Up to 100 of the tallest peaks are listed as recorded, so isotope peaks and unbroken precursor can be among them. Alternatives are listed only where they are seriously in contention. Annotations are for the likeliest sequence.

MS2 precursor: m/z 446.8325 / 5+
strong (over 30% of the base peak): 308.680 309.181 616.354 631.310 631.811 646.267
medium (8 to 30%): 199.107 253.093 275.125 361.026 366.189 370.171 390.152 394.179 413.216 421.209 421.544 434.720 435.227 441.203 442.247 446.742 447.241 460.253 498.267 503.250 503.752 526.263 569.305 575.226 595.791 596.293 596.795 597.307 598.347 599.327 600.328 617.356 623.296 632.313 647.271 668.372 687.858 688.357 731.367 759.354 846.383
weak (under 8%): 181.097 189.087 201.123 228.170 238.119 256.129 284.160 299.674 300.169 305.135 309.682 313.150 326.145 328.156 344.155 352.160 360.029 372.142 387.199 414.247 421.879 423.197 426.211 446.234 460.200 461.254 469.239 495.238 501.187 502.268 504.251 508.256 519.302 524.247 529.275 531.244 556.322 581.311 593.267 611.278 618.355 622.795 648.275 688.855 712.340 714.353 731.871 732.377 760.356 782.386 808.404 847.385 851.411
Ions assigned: 308.680 (y(5)++), 616.354 (y(5)), 631.310 (y(11)++), 631.811 (y(11)++ iso1), 309.181 (y(5)++ iso1), 596.293 (y(10)++ iso1), 599.327 (y(5)-NH3), 617.356 (y(5) iso1), 632.313 (y(11)++ iso2), 503.250 (y(8)++), 595.791 (y(10)++), 390.152 (int(HHD)), 253.093 (int(HD)), 366.189 (y(6)++), 598.347 (y(5)-H2O), 503.752 (y(8)++ iso1), 731.367 (y(6)), 199.107 (int(PT)), 596.795 (y(10)++ iso2), 370.171 (int(PTGGG)), 421.544 (y(11)+++ iso1), 434.720 (y(7)++), 687.858 (y(12)++), 600.328 (y(5)-NH3 iso1), 688.357 (y(12)++ iso1), 668.372 (b(8)), 623.296 (y(11)-NH3++ iso1), 421.209 (y(11)+++), 275.125 (int(HH)), 201.123 (int(SI)), 189.087 (int(TS)), 313.150 (int(PTGG)), 714.353 (y(6)-NH3), 299.674 (y(5)-H2O++), 309.682 (y(5)++ iso2), 622.795 (y(11)-NH3++), 504.251 (y(8)++ iso2), 228.170 (b(2)), 256.129 (int(PTG)), 502.268 (y(4)-NH3), 851.411 (y(7)-NH3), 181.097 (int(PT-H2O)), 238.119 (int(PTG-H2O)), 421.879 (y(11)+++ iso2), 808.404 (y(15)-H2O++), 618.355 (y(5) iso2), 300.169 (y(5)-NH3++), 688.855 (y(12)++ iso2), 519.302 (y(4)), 426.211 (y(7)-NH3++)
Call: VKPTGGGATSIAGQHHDPTSRR
ID confidence: strong
Modified residues: none; Theoretical neutral mass: 2229.1363 Da; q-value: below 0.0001; Source protein: Uncharacterized protein (LMXM_27_2170, E9AZC3); Protein's organism: Leishmania mexicana; Observed mass: 2229.126 Da

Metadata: Taxon: Leishmania mexicana MHOM/GT/2001/U1103. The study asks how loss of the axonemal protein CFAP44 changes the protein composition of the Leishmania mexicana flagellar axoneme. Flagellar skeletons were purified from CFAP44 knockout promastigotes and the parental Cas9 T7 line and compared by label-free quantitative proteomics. Conditions of this sample: strain: MHOM/GT/2001/U1103 Cas9 T7; material: flagellar skeletons (axonemes) of promastigotes; genotype: parental (Cas9 T7); extract: detergent- and salt-insoluble flagellar skeleton fraction. The proteins were cleaved with trypsin. Setup: Q Exactive, HCD.